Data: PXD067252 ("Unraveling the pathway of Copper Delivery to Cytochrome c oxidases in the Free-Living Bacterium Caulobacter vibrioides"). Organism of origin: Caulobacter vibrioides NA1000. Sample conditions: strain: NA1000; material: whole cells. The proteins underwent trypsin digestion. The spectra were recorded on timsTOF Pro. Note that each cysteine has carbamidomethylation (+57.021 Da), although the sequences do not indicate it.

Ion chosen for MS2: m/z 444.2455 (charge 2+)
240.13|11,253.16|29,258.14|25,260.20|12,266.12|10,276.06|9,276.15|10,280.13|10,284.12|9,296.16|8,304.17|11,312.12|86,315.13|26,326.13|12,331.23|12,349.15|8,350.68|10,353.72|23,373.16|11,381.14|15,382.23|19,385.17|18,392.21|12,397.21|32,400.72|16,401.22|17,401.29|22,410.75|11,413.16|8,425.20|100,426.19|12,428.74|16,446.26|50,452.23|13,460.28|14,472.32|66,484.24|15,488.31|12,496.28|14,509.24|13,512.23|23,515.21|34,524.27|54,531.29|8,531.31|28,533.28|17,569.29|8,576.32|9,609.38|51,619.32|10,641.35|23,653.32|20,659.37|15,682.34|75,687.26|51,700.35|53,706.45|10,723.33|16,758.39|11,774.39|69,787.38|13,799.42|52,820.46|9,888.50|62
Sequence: IDQAEALK
Estimated confidence: highly likely, 90%
Competing matches: none found
Elemental formula: C38H66N10O14 | Matched intensity: 10% | Backbone bonds with an ion: 6 of 7 | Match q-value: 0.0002 | Protein match: UPF0246 protein CCNA_03496 (CCNA_03496, B8H5B6) | Protein's organism: Caulobacter vibrioides | Observed mass: 886.476 Da
Fragment assignments:
240.13|11 (none),253.16|29 (none),258.14|25 (none),260.20|12 (y2),266.12|10 (none),276.06|9 (none),276.15|10 (none),280.13|10 (none),284.12|9 (none),296.16|8 (none),304.17|11 (none),312.12|86 (none),315.13|26 (none),326.13|12 (none),331.23|12 (y3),349.15|8 (none),350.68|10 (none),353.72|23 (none),373.16|11 (none),381.14|15 (none),382.23|19 (none),385.17|18 (none),392.21|12 (none),397.21|32 (none),400.72|16 (none),401.22|17 (none),401.29|22 (none),410.75|11 (none),413.16|8 (none),425.20|100 (none),426.19|12 (none),428.74|16 (none),446.26|50 (none),452.23|13 (none),460.28|14 (y4),472.32|66 (none),484.24|15 (none),488.31|12 (none),496.28|14 (none),509.24|13 (none),512.23|23 (none),515.21|34 (none),524.27|54 (none),531.29|8 (none),531.31|28 (y5),533.28|17 (none),569.29|8 (none),576.32|9 (none),609.38|51 (none),619.32|10 (none),641.35|23 (none),653.32|20 (none),659.37|15 (y6),682.34|75 (none),687.26|51 (none),700.35|53 (none),706.45|10 (none),723.33|16 (none),758.39|11 (none),774.39|69 (y7),787.38|13 (none),799.42|52 (none),820.46|9 (none),888.50|62 (none)